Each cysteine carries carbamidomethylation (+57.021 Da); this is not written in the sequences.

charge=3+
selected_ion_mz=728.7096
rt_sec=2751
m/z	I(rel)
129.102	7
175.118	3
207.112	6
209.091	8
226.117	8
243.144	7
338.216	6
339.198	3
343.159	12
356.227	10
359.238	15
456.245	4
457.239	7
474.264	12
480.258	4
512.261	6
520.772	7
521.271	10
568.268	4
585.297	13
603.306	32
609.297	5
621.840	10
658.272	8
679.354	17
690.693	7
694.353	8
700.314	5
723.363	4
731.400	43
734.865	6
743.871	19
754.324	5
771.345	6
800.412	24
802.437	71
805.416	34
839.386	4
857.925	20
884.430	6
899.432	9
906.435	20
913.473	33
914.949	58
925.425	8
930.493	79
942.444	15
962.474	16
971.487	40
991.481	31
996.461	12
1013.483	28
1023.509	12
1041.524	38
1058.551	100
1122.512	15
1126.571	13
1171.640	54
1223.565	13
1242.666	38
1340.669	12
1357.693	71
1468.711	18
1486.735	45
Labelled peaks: 175.118 -> y1, 226.117 -> b2-NH3, 243.144 -> b2, 338.216 -> b3-H2O, 339.198 -> b3-NH3, 343.159 -> int(LND), 356.227 -> b3, 359.238 -> y3, 456.245 -> int(LNDL), 457.239 -> y4-NH3, 474.264 -> y4, 520.772 -> y9-H2O++, 521.271 -> y9-NH3++, 568.268 -> b5-NH3, 585.297 -> b5, 603.306 -> y5, 621.840 -> y11++, 679.354 -> y12++, 690.693 -> y18+++, 731.400 -> y6, 734.865 -> y13-H2O++, 743.871 -> y13++, 800.412 -> y14++, 802.437 -> y7, 857.925 -> y15++, 906.435 -> y16-NH3++, 913.473 -> y8-NH3, 914.949 -> y16++, 925.425 -> b8-NH3, 930.493 -> y8, 942.444 -> b8, 962.474 -> y17-H2O++, 971.487 -> y17++, 996.461 -> b9-NH3, 1013.483 -> b9, 1041.524 -> y9-NH3, 1058.551 -> y9, 1126.571 -> b10, 1171.640 -> y10, 1242.666 -> y11, 1340.669 -> y12-NH3, 1357.693 -> y12, 1468.711 -> y13-H2O, 1486.735 -> y13
Putative IDs:
* NKLNDLEDALQQAKEDLAR 99%
Chemical formula: C91H154N28O34 | Theoretical neutral mass: 2183.1182 Da | Cleavages seen: 17 of 18 | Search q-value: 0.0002 | Order taken from the database: L17-A18

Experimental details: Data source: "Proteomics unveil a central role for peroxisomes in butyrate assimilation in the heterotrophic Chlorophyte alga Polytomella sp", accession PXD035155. Source species: Polytomella sp. SAG 198.80. The sample: strain: SAG 198.80; material: cells; medium: HAP medium with acetate (1 gC/L); time: exponential growth phase. The peptides result from digestion with trypsin. The instrument used was Q Exactive HF.